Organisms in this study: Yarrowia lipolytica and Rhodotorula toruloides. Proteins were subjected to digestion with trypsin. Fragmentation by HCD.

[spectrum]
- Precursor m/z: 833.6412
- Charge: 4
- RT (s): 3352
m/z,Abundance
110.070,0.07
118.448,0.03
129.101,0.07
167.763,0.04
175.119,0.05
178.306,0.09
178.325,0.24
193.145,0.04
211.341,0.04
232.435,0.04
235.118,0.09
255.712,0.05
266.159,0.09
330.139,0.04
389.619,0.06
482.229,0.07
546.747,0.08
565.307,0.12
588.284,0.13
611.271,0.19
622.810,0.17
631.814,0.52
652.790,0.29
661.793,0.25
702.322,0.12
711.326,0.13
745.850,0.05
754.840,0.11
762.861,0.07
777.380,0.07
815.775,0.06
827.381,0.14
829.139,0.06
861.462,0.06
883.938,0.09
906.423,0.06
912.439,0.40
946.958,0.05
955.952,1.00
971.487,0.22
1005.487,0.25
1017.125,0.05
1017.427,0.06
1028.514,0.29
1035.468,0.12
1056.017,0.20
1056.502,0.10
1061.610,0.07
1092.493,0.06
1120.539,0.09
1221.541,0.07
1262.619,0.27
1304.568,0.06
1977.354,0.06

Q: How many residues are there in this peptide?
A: It has 31 residues.

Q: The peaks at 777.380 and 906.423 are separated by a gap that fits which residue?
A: They sit 129.043 apart, and that matches glutamate (E) (residue mass 129.043).

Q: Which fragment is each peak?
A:
  110.070 imm H
  175.119 y_1
  235.118 int. PH
  266.159 b_2
  482.229 b_9(2+)
  546.747 b_10(2+)
  565.307 y_5
  611.271 b_11(2+)
  622.810 y_12-18(2+)
  631.814 y_12(2+)
  652.790 b_12-18(2+)
  661.793 b_12(2+)
  702.322 b_13-18(2+)
  711.326 b_13(2+)
  745.850 b_14-18(2+)
  754.840 b_14(2+)
  762.861 y_14(2+)
  777.380 b_7
  827.381 y_15(2+)
  829.139 precursor-18(4+)
  883.938 y_16(2+)
  906.423 b_8
  912.439 y_17(2+)
  946.958 y_18-18(2+)
  955.952 y_18(2+)
  971.487 y_9
  1005.487 y_19(2+)
  1028.514 y_10
  1035.468 b_19(2+)
  1056.017 y_20(2+)
  1092.493 b_10
  1120.539 y_21(2+)
  1221.541 b_11
  1262.619 y_12
  1304.568 b_12-18

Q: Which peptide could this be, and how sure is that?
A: {"HKPVEGEEGEETVSGLEFDPHGPPPDAYGVR": "confident"}

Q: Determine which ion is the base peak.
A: The peak at m/z 955.952 comes from y_18(2+), that is, the last 18 residues (SGLEFDPHGPPPDAYGVR), charge 2+.

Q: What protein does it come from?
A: methylisocitrate lyase (FGENESH: predicted gene_5.362, A0A0K3CIB4, Rhodotorula toruloides), residues 379 to 409; it is shared, with other genes numbering 2.